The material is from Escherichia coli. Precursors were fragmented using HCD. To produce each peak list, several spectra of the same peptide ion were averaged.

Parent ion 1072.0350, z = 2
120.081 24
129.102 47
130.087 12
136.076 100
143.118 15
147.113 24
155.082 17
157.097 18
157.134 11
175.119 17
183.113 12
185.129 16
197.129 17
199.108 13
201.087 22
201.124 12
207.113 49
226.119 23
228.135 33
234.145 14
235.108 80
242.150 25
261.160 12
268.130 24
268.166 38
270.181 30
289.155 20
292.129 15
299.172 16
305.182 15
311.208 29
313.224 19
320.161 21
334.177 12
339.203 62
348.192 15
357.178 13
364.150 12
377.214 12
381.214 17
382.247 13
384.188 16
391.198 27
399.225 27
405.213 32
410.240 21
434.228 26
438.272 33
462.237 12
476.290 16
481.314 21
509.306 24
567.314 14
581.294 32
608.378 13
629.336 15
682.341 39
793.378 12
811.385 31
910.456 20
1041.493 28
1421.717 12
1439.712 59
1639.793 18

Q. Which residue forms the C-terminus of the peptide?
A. Lysine, symbol K.

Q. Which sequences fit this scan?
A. YAIGVAEPTSIMVETFGTEK [99%]

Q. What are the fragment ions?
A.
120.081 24 imm(F)
129.102 47 y(1)-H2O
130.087 12 y(1)-NH3
136.076 100 imm(Y)
143.118 15 ?
147.113 24 y(1)
155.082 17 ?
157.097 18 internal-GV
157.134 11 internal-AI-CO
175.119 17 ?
183.113 12 internal-SI-H2O
185.129 16 internal-AI
197.129 17 ?
199.108 13 internal-PT
201.087 22 internal-AE
201.124 12 internal-SI
207.113 49 a(2)
226.119 23 ?
228.135 33 internal-GVA
234.145 14 ?
235.108 80 b(2)
242.150 25 internal-AIG
261.160 12 ?
268.130 24 ?
268.166 38 ?
270.181 30 internal-IGV
289.155 20 ?
292.129 15 ?
299.172 16 ?
305.182 15 ?
311.208 29 ?
313.224 19 ?
320.161 21 ?
334.177 12 ?
339.203 62 ?
348.192 15 b(3)
357.178 13 internal-GVAE
364.150 12 ?
377.214 12 a(4)
381.214 17 ?
382.247 13 ?
384.188 16 ?
391.198 27 ?
399.225 27 internal-PTSI
405.213 32 b(4)
410.240 21 ?
434.228 26 y(4)
438.272 33 ?
462.237 12 ?
476.290 16 ?
481.314 21 ?
509.306 24 ?
567.314 14 ?
581.294 32 y(5)
608.378 13 ?
629.336 15 internal-PTSIMV
682.341 39 y(6)
793.378 12 y(7)-H2O
811.385 31 y(7)
910.456 20 y(8)
1041.493 28 y(9)
1421.717 12 ?
1439.712 59 y(13)
1639.793 18 y(15)

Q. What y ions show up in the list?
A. y1, y4, y5, y6, y7, y8, y9, y13 and y15.